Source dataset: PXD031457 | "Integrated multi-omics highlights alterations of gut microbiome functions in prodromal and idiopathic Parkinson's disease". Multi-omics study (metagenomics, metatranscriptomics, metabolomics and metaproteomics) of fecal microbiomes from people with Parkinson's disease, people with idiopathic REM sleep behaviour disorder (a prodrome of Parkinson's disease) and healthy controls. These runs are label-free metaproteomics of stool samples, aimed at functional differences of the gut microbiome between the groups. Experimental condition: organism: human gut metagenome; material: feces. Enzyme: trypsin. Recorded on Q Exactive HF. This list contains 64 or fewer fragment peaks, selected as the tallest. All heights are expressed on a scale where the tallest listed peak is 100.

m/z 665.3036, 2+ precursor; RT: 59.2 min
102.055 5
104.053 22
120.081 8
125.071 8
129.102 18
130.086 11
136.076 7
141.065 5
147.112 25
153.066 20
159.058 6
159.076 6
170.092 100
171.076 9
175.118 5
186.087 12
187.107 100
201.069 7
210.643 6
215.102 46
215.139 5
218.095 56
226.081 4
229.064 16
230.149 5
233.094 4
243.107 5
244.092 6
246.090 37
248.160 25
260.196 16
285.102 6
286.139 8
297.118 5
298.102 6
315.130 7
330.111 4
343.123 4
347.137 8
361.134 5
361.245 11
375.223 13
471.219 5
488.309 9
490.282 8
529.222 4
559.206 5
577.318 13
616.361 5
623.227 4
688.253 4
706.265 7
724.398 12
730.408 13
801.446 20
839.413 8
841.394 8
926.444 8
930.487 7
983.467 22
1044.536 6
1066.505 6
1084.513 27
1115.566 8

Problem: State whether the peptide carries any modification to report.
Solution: No.

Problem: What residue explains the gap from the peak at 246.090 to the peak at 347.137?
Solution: Subtraction gives 101.047, which matches the residue mass of threonine (T) (101.048).

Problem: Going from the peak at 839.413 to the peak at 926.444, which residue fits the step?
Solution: Gap: 87.031 | Match: serine (S) | Residue mass: 87.032

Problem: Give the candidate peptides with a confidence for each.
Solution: NMTGSDFSEITK (0.99)

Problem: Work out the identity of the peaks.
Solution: [(102.06, "immonium E"), (104.05, "immonium M"), (120.08, "immonium F"), (129.10, "y_1-H2O"), (130.09, "y_1-NH3"), (147.11, "y_1"), (218.10, "a_2"), (229.06, "b_2-NH3"), (230.15, "y_2-H2O"), (246.09, "b_2"), (248.16, "y_2"), (330.11, "b_3-NH3"), (347.14, "b_3"), (361.13, "int(TGSD)"), (361.25, "y_3"), (490.28, "y_4"), (577.32, "y_5"), (839.41, "y_7"), (926.44, "y_8"), (983.47, "y_9"), (1066.51, "y_10-H2O"), (1084.51, "y_10")]

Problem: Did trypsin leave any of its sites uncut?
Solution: Missed sites: 0.